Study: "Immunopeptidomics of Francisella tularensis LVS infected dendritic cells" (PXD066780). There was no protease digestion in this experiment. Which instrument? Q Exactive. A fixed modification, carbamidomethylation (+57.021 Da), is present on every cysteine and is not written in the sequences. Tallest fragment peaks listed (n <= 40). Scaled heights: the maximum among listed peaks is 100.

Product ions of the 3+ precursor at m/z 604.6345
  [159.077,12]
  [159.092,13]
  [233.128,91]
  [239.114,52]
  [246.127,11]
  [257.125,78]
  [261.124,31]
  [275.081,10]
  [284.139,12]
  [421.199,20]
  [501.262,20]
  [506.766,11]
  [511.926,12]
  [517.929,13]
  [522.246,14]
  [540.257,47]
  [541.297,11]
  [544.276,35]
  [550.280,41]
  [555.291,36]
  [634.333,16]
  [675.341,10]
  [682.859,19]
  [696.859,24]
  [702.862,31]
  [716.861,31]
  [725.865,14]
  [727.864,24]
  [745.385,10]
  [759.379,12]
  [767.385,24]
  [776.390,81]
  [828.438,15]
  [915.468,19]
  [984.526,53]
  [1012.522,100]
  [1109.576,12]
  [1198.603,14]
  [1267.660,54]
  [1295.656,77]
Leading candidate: YPPSGPTYRGPVPWHT (0.90)
Elemental formula: C86H118N22O22 | Intensity explained: 45% | Backbone bonds with an ion: 5 of 15 | From protein: Acid ceramidase (Asah1, Q9WV54) | Species: Mus musculus | Order not fixed by the main ion series: S4-V12, P13-W14, H15-T16
Fragment annotation:
* 257.125 = y(2)
* 540.257 = y(4)
* 727.864 = y(13) 2+
* 776.390 = y(14) 2+
* 517.929 = y(14) 3+
* 550.280 = y(15) 3+
* 261.124 = b(2)
* 239.114 = y(2)-H2O
* 522.246 = y(4)-H2O
* 675.341 = y(12)-H2O 2+
* 767.385 = y(14)-H2O 2+
* 233.128 = a(2)
* 421.199 = internal PWH
* 159.092 = imm W